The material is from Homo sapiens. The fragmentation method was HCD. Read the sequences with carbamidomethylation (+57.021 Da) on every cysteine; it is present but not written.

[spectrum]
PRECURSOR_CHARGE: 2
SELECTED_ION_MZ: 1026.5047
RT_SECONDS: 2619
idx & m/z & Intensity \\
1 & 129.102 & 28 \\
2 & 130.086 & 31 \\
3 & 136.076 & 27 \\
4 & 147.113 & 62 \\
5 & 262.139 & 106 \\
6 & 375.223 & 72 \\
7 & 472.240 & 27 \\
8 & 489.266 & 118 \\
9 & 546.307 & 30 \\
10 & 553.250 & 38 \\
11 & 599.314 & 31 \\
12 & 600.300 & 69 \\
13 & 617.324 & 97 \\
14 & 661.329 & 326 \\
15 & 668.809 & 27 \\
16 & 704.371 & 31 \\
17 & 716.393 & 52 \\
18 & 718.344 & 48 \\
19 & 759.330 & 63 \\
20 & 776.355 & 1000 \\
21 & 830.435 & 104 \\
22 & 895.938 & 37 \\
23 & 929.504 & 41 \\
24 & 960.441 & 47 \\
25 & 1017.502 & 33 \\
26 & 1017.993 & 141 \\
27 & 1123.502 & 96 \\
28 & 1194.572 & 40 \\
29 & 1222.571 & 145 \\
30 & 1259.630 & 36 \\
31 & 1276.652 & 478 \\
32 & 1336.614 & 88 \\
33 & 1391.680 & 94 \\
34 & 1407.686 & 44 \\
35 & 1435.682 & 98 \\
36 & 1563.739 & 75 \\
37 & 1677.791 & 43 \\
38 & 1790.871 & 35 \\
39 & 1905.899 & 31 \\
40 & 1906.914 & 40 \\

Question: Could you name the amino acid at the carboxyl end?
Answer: K, lysine.

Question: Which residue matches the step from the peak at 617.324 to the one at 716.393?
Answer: The gap is 99.069, which matches valine (V), residue mass 99.068.

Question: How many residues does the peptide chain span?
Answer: It contains 17 residues.

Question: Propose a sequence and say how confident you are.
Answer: RELFDDPSYVNVQNLDK
Est. probability: 99%

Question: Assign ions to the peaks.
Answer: {"y(1)": 147.113, "y(2)": 262.139, "y(3)": 375.223, "y(4)": 489.266, "y(5)": 617.324, "y(6)": 716.393, "y(7)": 830.435, "y(8)": 929.504, "y(11)": 1276.652, "y(12)": 1391.680, "b(4)": 546.307, "b(5)": 661.329, "b(6)": 776.355, "b(8)": 960.441, "b(9)": 1123.502, "b(10)": 1222.571, "b(11)": 1336.614, "b(11)^2": 668.809, "b(12)": 1435.682, "b(12)^2": 718.344, "b(13)": 1563.739, "b(14)": 1677.791, "b(15)": 1790.871, "b(15)^2": 895.938, "b(16)": 1905.899, "y(1)-H2O": 129.102, "y(1)-NH3": 130.086, "y(4)-NH3": 472.240, "y(5)-H2O": 599.314, "y(5)-NH3": 600.300, "y(11)-NH3": 1259.630, "b(6)-NH3": 759.330, "b(9)-H2O^2": 553.250, "a(10)": 1194.572, "a(12)": 1407.686, "precursor-H2O^2": 1017.502, "precursor-NH3^2": 1017.993, "immonium Y": 136.076, "b(16) isotope": 1906.914}

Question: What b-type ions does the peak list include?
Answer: b4, b5, b6, b8, b9, b10, b11, b12, b13, b14, b15 and b16.